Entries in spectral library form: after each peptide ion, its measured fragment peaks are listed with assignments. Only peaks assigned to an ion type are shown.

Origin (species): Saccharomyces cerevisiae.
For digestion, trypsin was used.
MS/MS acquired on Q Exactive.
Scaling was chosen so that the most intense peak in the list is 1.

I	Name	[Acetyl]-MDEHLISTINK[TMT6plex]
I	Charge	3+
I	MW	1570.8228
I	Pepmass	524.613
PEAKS
110.072:0.724 imm(H)
146.064:0.146 a1
174.059:0.081 b1
230.171:1.000 whole tag
251.151:0.064 internal-HL
267.110:0.081 internal-EH
376.277:0.930 y1
380.194:0.052 internal-EHL
382.137:0.113 internal-DEH
473.295:0.135 y2-NH3
490.320:0.799 y2
495.220:0.057 internal-DEHL
527.193:0.104 a4
555.188:0.596 b4
586.378:0.051 y3-NH3
603.406:0.079 y3
640.279:0.046 a5
668.273:0.295 b5
781.358:0.086 b6
850.377:0.056 b7-H2O
Est. probability: 0.99